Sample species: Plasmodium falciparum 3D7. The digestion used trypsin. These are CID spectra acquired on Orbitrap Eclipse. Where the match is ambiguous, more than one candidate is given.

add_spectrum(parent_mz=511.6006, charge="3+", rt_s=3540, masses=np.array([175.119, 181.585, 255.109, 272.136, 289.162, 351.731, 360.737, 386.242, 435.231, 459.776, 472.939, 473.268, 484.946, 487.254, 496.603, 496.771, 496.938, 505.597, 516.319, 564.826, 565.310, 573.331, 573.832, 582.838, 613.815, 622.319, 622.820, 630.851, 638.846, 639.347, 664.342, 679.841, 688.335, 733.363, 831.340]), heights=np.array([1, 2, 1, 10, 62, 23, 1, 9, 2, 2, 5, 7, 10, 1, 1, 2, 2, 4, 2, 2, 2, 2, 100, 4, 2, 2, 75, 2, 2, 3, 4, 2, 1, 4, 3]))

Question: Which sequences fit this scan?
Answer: [TMT6plex]-K[TMT6plex]DS[Phospho]FLDNR - 99%

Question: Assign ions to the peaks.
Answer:
573.832 b6-H3PO4++
622.820 b6++
289.162 y2
351.731 b2++
272.136 y2-NH3
386.242 b3-H3PO4++
733.363 y6-H3PO4
664.342 y5
505.597 parent-H2O+++
831.340 y6
459.776 b4-H3PO4++
435.231 b3++
516.319 b5-H3PO4++
630.851 b7-H3PO4++
613.815 b6-H2O++
679.841 b7++
565.310 b5++
175.119 y1

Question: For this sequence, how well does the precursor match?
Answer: The calculated m/z is 511.6007, so the error is -0.1 ppm.

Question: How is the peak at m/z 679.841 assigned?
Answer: The identity of the m/z 679.841 peak is b7++: the first 7 residues (KDSFLDN), charge 2+.